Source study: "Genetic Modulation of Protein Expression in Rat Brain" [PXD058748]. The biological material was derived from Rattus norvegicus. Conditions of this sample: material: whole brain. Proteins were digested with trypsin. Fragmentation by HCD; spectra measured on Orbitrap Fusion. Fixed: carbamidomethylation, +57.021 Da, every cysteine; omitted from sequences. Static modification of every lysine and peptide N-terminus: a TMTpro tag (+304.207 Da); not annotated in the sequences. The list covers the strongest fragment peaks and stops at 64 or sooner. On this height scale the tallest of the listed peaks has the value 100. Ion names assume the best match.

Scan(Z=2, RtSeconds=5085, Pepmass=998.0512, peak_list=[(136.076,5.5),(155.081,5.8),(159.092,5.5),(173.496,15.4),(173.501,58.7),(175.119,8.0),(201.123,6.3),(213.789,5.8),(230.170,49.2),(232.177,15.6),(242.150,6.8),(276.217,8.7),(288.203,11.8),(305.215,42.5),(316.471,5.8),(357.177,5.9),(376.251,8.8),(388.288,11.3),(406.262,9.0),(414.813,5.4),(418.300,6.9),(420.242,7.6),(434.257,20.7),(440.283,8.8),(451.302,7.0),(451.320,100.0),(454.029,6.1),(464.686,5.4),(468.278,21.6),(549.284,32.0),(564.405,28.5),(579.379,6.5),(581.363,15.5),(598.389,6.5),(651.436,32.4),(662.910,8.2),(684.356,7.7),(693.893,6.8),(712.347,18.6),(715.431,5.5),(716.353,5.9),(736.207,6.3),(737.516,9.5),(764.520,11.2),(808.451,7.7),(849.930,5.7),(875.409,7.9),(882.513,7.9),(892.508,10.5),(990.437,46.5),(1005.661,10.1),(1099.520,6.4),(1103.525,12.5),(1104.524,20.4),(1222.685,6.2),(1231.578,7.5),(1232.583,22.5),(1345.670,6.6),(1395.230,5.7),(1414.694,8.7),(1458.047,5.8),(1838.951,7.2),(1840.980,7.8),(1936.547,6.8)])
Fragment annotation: 451.320 (y1), 990.437 (b5), 305.215 (tag ion), 651.436 (y3), 549.284 (b2), 564.405 (y2), 434.257 (b1), 712.347 (b3), 1103.525 (b6), 764.520 (y4), 1005.661 (y6), 406.262 (a1), 875.409 (b4), 684.356 (a3), 1231.578 (b7), 357.177 (int DIQ), 136.076 (Y immonium)
Suggested sequence: EDYYDIQLSIK (near certain)
Elemental formula: C79[13C]14H145N15[15N]4O28
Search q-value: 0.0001
Protein: Ubiquitin carboxyl-terminal hydrolase 7 (Usp7, Q4VSI4)
Position in protein: 346-356
Neutral mass: 1994.088 Da
Order taken from the database: none